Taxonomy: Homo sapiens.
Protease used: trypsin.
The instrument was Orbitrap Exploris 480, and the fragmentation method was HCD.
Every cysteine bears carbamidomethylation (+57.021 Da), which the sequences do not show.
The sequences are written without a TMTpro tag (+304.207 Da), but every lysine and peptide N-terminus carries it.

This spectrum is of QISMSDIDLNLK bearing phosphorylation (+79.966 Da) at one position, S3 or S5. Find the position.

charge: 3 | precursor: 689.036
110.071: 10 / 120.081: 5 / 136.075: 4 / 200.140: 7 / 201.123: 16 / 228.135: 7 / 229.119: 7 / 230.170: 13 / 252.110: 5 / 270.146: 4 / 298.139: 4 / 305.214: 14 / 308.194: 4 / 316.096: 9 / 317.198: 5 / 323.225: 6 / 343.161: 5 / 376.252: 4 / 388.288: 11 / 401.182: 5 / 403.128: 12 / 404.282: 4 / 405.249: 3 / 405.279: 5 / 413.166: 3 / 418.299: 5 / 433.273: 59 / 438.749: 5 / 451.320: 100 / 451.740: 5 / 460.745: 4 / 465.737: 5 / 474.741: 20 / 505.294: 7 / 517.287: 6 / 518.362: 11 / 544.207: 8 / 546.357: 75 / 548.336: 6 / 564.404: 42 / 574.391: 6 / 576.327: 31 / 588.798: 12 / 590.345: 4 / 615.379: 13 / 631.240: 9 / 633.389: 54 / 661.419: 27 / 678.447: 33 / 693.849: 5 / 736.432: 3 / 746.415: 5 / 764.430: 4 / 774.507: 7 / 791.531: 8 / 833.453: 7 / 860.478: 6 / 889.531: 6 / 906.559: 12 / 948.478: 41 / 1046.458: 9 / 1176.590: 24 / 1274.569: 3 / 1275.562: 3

With the modification at S5, the peptide reads QISMS(+79.97)DIDLNLK. When tested against b3 at 633.389 and b4 at 764.430, the placement at S5 holds and the placement at S3 does not.

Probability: 0.99
Annotated peaks:
  200.140 LN-CO internal
  201.123 IS internal
  228.135 LN internal
  229.119 DI internal
  305.214 tag ion
  343.161 DLN internal
  405.279 a1
  433.273 b1
  451.320 y1
  518.362 a2
  546.357 b2
  564.404 y2
  615.379 b3-H2O
  633.389 b3
  661.419 y3-NH3
  678.447 y3
  736.432 a4
  746.415 b4-H2O
  764.430 b4
  774.507 y4-NH3
  791.531 y4
  833.453 b5-H3PO4
  889.531 y5-NH3
  906.559 y5
  948.478 b6-H3PO4
  1046.458 b6
  1176.590 b8-H3PO4
  1274.569 b8
  1275.562 b8 M+1